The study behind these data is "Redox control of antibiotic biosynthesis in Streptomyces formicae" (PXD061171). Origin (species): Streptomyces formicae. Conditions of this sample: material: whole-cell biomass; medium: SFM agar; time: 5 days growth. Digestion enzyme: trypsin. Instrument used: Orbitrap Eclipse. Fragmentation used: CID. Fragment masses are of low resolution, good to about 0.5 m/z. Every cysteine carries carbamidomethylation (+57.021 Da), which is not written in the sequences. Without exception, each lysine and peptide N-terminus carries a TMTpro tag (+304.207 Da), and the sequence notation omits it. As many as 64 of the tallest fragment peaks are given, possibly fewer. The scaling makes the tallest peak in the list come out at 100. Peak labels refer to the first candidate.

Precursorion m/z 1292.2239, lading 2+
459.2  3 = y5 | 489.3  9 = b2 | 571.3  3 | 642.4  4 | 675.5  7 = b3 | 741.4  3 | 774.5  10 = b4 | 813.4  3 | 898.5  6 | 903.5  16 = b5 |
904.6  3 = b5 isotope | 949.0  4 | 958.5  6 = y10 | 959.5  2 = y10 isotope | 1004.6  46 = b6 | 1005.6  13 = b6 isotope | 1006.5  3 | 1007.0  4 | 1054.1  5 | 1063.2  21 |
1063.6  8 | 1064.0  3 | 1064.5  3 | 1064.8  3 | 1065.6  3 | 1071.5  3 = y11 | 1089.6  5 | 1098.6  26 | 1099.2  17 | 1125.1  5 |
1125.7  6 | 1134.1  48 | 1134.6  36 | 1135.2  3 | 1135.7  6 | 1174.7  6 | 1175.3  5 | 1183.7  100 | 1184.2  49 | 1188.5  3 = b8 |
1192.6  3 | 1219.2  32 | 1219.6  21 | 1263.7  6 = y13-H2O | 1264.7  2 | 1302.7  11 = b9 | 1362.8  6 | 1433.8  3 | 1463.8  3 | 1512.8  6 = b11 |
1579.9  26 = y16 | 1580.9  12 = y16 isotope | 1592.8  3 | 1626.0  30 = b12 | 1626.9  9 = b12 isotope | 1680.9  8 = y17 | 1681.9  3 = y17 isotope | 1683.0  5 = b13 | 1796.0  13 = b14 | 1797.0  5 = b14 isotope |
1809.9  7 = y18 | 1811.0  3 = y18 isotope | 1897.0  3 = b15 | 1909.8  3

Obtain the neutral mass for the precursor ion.
Computed: 2582.433 Da. Method: (m/z − 1.00728) × 2.

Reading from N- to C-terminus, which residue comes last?
Q, that is, glutamine.

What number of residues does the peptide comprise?
Number of residues: 22.

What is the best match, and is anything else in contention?
  AIWVETPSNPLLGITDIAAVAQ (99%)

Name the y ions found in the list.
y5, y10, y11, y16, y17 and y18.